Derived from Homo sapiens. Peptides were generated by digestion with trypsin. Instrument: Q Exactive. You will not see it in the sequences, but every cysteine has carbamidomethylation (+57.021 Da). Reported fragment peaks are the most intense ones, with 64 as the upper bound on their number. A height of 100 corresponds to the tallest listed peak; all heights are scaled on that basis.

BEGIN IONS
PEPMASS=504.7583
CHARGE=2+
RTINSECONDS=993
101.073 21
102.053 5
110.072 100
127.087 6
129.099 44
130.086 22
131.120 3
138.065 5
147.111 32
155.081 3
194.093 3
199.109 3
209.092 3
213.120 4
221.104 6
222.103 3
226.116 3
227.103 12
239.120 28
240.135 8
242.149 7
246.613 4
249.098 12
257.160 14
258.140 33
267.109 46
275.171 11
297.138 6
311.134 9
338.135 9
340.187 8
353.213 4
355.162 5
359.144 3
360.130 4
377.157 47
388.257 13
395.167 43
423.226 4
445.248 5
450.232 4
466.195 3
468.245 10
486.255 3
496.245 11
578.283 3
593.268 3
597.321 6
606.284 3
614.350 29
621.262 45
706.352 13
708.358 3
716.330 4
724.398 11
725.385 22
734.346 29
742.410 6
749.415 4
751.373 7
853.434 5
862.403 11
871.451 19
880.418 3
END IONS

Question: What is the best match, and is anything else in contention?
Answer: HEQPELQK
Probability: 99%

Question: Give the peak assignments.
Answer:
110.072,imm H
130.086,y1-NH3
147.111,y1
199.109,internal-PE-CO
209.092,internal-PE-H2O
227.103,internal-PE
242.149,internal-LQ
246.613,b4^2+
249.098,b2-H2O
257.160,y2-H2O
267.109,b2
275.171,y2
311.134,b5^2+
340.187,internal-PEL
355.162,internal-EQP
377.157,b3-H2O
388.257,y3
395.167,b3
468.245,internal-QPEL
496.245,parent-NH3^2+
593.268,a5
597.321,y5-NH3
614.350,y5
621.262,b5
706.352,a6
716.330,b6-H2O
724.398,y6-H2O
725.385,y6-NH3
734.346,b6
742.410,y6
853.434,y7-H2O
862.403,b7
871.451,y7

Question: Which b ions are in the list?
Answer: b2, b3, b4, b5, b6 and b7.